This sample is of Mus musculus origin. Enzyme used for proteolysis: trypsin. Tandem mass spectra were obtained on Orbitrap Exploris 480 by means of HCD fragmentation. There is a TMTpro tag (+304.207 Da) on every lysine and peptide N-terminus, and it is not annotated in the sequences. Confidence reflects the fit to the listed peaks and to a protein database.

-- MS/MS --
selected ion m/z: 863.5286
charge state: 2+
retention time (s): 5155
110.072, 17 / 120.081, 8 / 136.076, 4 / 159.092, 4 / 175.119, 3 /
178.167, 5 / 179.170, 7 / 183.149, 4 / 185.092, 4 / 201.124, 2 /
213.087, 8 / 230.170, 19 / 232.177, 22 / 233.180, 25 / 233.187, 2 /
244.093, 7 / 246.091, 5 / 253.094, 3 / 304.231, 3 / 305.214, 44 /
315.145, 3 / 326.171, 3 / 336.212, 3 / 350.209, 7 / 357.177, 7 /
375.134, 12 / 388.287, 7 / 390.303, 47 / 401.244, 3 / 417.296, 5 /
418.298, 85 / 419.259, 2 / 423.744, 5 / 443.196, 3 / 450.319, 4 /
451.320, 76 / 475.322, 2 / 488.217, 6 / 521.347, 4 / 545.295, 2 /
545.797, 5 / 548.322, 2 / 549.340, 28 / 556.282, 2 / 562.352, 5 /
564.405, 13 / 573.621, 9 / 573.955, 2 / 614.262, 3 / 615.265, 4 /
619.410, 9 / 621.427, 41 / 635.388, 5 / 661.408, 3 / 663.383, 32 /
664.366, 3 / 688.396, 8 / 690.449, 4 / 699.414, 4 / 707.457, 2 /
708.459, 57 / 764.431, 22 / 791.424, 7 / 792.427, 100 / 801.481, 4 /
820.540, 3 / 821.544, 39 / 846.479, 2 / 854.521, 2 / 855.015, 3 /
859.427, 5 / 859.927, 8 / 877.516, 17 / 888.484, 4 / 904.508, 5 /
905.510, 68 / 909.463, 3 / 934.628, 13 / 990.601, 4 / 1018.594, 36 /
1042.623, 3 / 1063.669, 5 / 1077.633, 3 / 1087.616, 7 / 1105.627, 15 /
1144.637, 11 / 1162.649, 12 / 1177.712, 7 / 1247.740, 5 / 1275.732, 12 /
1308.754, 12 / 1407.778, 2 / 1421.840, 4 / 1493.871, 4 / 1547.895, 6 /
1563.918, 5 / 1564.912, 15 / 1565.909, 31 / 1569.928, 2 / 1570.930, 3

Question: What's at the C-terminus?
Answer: Lysine, K.

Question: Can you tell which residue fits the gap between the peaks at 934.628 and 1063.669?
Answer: For a gap of 129.041, the match is glutamate (E), with residue mass 129.043.

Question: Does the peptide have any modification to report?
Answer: No, there is none to report.

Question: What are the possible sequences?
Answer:
* IMNEILSGIK [near certain, 99%]

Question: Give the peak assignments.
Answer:
mz,ion
792.427,b4
418.298,b1
451.320,y1
905.510,b5
708.459,y4
390.303,a1
305.214,whole tag
621.427,y3
821.544,y5
1018.594,b6
663.383,b3
549.340,b2
764.431,a4
877.516,a5
1105.627,b7
564.405,y2
934.628,y6
1162.649,b8
1275.732,b9
1308.754,y9
375.134,internal MNE
1144.637,b8-H2O
1087.616,b7-H2O
357.177,internal NEI
1177.712,y8
244.093,internal NE
488.217,internal MNEI
635.388,a3
1063.669,y7
1247.740,a9
246.091,internal MN
690.449,y4-H2O
990.601,a6
888.484,b5-NH3
521.347,a2
855.015,precursor-NH3^2
1077.633,a7
854.521,precursor-H2O^2
201.124,internal LS

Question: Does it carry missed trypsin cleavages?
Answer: None were missed.

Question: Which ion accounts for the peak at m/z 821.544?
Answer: m/z 821.544 corresponds to y5, i.e. the last 5 residues (LSGIK), charge 1+.

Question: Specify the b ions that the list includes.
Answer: b1, b2, b3, b4, b5, b6, b7, b8 and b9.

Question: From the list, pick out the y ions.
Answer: y1, y2, y3, y4, y5, y6, y7, y8 and y9.